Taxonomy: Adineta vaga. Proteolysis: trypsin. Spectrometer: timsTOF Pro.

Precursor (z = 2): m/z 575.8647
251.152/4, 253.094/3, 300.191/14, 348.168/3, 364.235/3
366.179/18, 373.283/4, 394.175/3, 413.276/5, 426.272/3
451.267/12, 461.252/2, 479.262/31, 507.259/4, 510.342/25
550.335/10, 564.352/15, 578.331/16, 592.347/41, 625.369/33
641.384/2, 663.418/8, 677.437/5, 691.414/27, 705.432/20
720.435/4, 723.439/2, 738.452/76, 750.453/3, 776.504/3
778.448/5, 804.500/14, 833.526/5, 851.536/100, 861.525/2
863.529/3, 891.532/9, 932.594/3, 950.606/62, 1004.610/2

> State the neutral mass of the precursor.
Subtract 1.00728 from the m/z and multiply the result by 2: 1149.715 Da.

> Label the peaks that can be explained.
251.152,internal HL
253.094,internal DH
300.191,b3
364.235,internal HLI
366.179,internal LDH
373.283,y3
413.276,b4
426.272,y7^2+
479.262,internal LLDH
510.342,y4
625.369,y5
641.384,b6
720.435,y6-H2O
738.452,y6
750.453,a7
778.448,b7
833.526,y7-H2O
851.536,y7
891.532,b8
932.594,y8-H2O
950.606,y8
1004.610,b9

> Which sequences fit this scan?
SLVLLDHLIK
How sure: 99%

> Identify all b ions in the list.
b3, b4, b6, b7, b8 and b9.

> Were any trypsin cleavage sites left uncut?
Count: 0.